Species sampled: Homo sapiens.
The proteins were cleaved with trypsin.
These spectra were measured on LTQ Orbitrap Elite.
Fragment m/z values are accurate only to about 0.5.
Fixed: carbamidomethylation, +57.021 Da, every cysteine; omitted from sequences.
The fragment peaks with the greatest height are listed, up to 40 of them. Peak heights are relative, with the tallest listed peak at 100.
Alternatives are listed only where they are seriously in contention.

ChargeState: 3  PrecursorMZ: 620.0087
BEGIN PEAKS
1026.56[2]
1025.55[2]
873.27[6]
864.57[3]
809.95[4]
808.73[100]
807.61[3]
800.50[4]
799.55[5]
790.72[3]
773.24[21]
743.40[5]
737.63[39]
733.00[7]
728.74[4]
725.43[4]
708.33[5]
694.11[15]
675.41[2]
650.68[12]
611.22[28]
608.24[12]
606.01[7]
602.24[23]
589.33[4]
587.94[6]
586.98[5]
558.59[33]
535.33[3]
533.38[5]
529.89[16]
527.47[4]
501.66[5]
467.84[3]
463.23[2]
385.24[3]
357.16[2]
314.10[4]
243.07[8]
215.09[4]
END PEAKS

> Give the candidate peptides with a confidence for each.
LEAASSALGGPTLTHAVTR(+6)
P(correct): 99%

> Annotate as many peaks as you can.
215.09  a2
243.07  b2
314.10  b3
385.24  b4
529.89  y10++
558.59  y11++
589.33  y5
602.24  a7
650.68  y13++
694.11  y14++
725.43  b8-H2O
737.63  y15++
743.40  b8
773.24  y16++
808.73  y17++
873.27  y18++